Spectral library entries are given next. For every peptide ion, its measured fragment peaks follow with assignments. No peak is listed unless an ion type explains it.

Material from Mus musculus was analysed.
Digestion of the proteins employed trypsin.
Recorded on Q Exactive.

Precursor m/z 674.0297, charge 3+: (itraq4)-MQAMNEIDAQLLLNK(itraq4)
101.071	7	imm. Q
102.055	10	imm. E
104.053	4	imm. M
145.109	45	cleaved tag
159.077	13	int. DA-CO
187.072	12	int. DA
199.181	10	int. LL-CO
200.103	12	int. QA
226.082	6	int. NE-H2O
227.175	6	int. LL
229.118	14	int. ID
244.093	12	int. NE
276.150	5	b1
291.215	56	y1
315.130	9	int. DAQ
388.232	18	y2-NH3
404.208	20	b2
405.258	76	y2
428.214	5	int. IDAQ
447.250	6	a3
472.203	4	int. NEID
475.246	62	b3
501.315	5	y3-NH3
518.342	76	y3
578.292	9	a4
606.287	49	b4
614.400	4	y4-NH3
631.427	57	y4
720.330	53	b5
744.511	24	y5
821.377	9	a6
832.348	5	b6-NH3
849.372	100	b6
855.544	5	y6-NH3
872.571	5	y6
962.456	17	b7
1058.633	6	y8
1077.484	25	b8
1148.520	9	b9
1276.580	5	b10
Match probability: 99%

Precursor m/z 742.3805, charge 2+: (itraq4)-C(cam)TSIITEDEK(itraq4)
145.109	49	cleaved tag
173.128	3	int. SI-CO
201.123	4	int. SI
245.077	3	int. ED
274.189	2	y1-NH3
277.145	43	a1
284.160	6	int. TSI-H2O
291.214	82	y1
302.171	3	int. TSI
305.140	46	b1
346.124	3	int. TED
378.192	6	a2
402.246	45	y2-H2O
406.188	16	b2
415.255	2	int. TSII
420.257	100	y2
465.223	11	a3
475.209	44	b3-H2O
493.219	47	b3
518.261	3	y3-NH3
535.284	33	y3
578.308	21	a4
588.294	37	b4-H2O
606.304	33	b4
646.315	10	y4-H2O
664.326	21	y4
719.388	14	b5
747.365	5	y5-H2O
765.375	48	y5
802.421	3	b6-H2O
860.449	5	y6-H2O
878.459	38	y6
991.544	8	y7
1060.564	3	y8-H2O
1064.511	3	b8
1078.574	12	y8
1179.622	13	y9
Match probability: 99%

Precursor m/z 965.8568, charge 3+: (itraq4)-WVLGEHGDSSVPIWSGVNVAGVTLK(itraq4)
110.071	48	imm. H
145.109	43	cleaved tag
159.092	52	imm. W
171.112	9	int. LG
183.149	36	int. PI-CO
186.123	9	int. VN-CO
211.144	26	int. PI
214.119	24	int. VN
228.135	12	int. VAG
291.215	100	y1
310.114	13	int. HGD
331.187	18	b1
370.211	14	int. GVNV
404.298	57	y2
430.259	17	b2
433.737	16	b6^2+
505.347	51	y3
519.761	35	b8^2+
543.340	19	b3
554.272	15	b9-H2O^2+
563.275	15	b9^2+
597.789	26	b10-H2O^2+
600.362	13	b4
606.793	26	b10^2+
647.322	40	b11-H2O^2+
661.437	38	y5
729.405	51	b5
732.473	46	y6
1038.514	16	b8
1194.571	24	b10-H2O
1293.637	22	b11-H2O
Match probability: 99%

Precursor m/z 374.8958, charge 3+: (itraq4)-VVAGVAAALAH
110.071	29	imm. H
145.109	62	cleaved tag
156.077	100	y1
209.103	14	y2-H2O
214.119	12	int. AAA
216.183	19	a1
227.114	47	y2
244.177	41	b1
256.165	9	int. AAL
315.252	5	a2
340.197	13	y3
343.246	22	b2
386.288	3	a3
411.236	11	y4
414.284	21	b3
471.305	70	b4
482.270	9	y5
542.378	8	a5
570.374	14	b5
641.411	5	b6
Match probability: 99%

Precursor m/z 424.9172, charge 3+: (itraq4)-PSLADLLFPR
112.087	3	imm. R-NH3
120.081	36	imm. F
145.108	12	cleaved tag
158.092	10	y1-NH3
159.077	2	int. AD-CO
175.119	72	y1
183.113	4	int. SL-H2O
187.071	2	int. AD
199.180	3	int. LL-CO
201.123	8	int. SL
210.123	2	y3^2+
227.175	2	int. LL
229.118	3	int. DL
242.162	3	b1
255.145	27	y2-NH3
272.171	31	y2
301.199	5	a2
329.194	10	b2
402.213	7	y3-NH3
414.283	16	a3
419.240	48	y3
442.278	21	b3
485.318	3	a4
513.315	20	b4
532.323	37	y4
628.342	100	b5
645.409	3	y5
741.427	10	b6
760.435	3	y6
Match probability: 99%